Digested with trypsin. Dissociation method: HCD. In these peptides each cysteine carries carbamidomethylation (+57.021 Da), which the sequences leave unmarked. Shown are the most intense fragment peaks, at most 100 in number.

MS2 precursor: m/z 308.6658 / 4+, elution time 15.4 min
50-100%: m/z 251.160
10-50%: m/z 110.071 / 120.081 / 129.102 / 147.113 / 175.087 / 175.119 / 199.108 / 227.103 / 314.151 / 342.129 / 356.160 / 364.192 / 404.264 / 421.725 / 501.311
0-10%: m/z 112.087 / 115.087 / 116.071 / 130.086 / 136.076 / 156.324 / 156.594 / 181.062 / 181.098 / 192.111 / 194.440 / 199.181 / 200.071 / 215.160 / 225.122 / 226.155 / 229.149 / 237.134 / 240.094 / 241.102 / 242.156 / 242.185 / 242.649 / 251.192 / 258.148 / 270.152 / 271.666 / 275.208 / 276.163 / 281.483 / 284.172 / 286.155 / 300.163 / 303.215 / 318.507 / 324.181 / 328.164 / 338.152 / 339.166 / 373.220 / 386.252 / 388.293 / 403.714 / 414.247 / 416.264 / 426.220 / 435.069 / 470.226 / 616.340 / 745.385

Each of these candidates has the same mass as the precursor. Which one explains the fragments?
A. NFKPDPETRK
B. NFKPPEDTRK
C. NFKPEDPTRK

Selected: C, NFKPEDPTRK. Matched b and y ions by option: 7 for A, 7 for B and 10 for C.

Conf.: 0.99
Labelled peaks: 112.087: Imm-R-17 | 120.081: Imm-F | 129.102: y1-18 | 130.086: y1-17 | 147.113: y1 | 181.098: int PT-18 | 199.108: int PT | 226.155: int KP | 227.103: int PE | 242.156: y4-18(2+) | 242.649: y4-17(2+) | 251.160: y4(2+) | 281.483: y7(3+) | 300.163: y5-17(2+) | 303.215: y2 | 324.181: y8(3+) | 342.129: int PED | 364.192: y6-18(2+) | 373.220: int FKP | 386.252: y3-18 | 404.264: y3 | 421.725: y7(2+) | 470.226: int KPED | 501.311: y4 | 616.340: y5 | 745.385: y6